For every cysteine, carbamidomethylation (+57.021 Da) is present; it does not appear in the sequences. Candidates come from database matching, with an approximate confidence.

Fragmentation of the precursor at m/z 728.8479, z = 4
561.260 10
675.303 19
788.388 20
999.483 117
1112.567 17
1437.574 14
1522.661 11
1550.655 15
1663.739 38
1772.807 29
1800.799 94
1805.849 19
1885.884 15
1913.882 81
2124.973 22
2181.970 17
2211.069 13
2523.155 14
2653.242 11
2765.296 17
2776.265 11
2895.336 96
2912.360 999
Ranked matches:
1) FNKEQQNAFYEILHLPNLNEEQR, carrying a calcium ion in place of two protons (+37.947 Da) at an undetermined site | highly likely
Measured neutral mass: 2911.362 Da
Annotated peaks: y4 (561.260) | y5 (675.303) | y6 (788.388) | y8 (999.483) | y9 (1112.567) | b11 (1437.574) | a12 (1522.661) | b12 (1550.655) | b13 (1663.739) | a14 (1772.807) | b14 (1800.799) | y14 (1805.849) | a15 (1885.884) | b15 (1913.882) | b17 (2124.973) | y20 (2523.155) | y22 (2765.296) | p (2912.360)

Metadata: Species of origin: Homo sapiens. Sample conditions: strain: Caco-2; material: cells. The protease here was trypsin. Note that the instrument was Q Exactive. Fragment m/z values are singly charged equivalents where a charge could be assigned, and as recorded otherwise.